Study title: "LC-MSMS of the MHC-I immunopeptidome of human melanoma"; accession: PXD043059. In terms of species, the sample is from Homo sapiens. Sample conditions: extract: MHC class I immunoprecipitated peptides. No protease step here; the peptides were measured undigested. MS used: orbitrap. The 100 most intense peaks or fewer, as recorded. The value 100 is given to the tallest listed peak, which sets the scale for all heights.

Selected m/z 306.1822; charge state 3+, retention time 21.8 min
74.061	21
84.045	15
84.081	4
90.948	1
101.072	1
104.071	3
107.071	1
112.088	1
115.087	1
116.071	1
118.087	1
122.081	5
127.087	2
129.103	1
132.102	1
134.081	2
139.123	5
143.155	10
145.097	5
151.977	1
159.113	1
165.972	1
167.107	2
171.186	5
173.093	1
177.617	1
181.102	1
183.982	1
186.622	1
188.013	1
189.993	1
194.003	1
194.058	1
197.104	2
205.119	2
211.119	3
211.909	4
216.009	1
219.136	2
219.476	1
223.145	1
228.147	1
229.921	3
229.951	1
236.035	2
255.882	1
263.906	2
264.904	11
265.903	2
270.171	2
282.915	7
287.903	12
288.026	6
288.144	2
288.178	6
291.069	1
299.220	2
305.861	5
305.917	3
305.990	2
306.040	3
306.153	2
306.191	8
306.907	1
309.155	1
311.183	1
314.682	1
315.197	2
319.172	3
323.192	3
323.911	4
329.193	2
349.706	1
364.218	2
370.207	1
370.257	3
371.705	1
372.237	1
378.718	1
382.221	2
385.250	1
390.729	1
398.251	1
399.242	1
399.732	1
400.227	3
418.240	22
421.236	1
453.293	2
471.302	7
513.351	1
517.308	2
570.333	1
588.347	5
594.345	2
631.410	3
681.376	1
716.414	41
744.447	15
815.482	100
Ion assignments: y1 (118.087); y2 (205.119); y4 (418.240); y5 (517.308); y6 (588.347); y7 (744.447); y8 (815.482); b2 (173.093); b3 (329.193); b4 (400.227); y6-H2O (570.333); y7-NH3++ (364.218); y8-H2O++ (399.242); y8-NH3++ (399.732); b3-H2O (311.183); b4-H2O (382.221); a1 (74.061); a2 (145.097); a4 (372.237); int(AR) (228.147); int(ARAV) (398.251); imm. R-NH3 (112.088)
Peptide: TARAVGRSV (99%)
Chemical formula: C37H69N15O12; Precursor mass error: -0.3 ppm; Intensity explained: 44%; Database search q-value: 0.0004; Source protein: Cytoplasmic dynein 2 heavy chain 1 (DYNC2H1, Q8NCM8); Position in protein: 4187-4195; Neutral mass: 915.525 Da; Stretches of unproven order: G6-R7